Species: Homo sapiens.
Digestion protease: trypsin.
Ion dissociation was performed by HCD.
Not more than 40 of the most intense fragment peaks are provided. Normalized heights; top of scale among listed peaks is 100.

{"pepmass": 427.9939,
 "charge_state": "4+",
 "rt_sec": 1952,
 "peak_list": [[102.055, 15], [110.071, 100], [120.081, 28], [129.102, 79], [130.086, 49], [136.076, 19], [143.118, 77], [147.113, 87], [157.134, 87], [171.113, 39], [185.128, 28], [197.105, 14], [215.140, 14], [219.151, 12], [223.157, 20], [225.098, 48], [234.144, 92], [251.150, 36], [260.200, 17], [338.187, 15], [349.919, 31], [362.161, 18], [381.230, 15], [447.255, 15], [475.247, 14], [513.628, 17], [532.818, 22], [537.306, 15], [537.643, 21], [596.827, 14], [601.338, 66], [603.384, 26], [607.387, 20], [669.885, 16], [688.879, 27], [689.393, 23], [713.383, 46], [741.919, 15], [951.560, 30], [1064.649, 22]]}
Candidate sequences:
1. VALSHHLVARVYESK 99%
Modifications: none
Elemental formula: C77H125N23O21
Precursor error: +2.6 ppm
Source protein: Clustered mitochondria protein homolog (CLUH, O75153)
Protein positions: 1145-1159
Order not shown by the fragments: V1-A2, S4-H5, H6-E13
Peak labels: 102.055 is Imm-E | 110.071 is Imm-H | 129.102 is y1-H2O | 130.086 is y1-NH3 | 136.076 is Imm-Y | 143.118 is a2 | 147.113 is y1 | 157.134 is internal AL-CO | 171.113 is b2 | 185.128 is internal AL | 197.105 is internal SH-CO | 223.157 is internal HL-CO | 225.098 is internal SH | 234.144 is y2 | 251.150 is internal HL | 601.338 is y10^2 | 713.383 is y12^2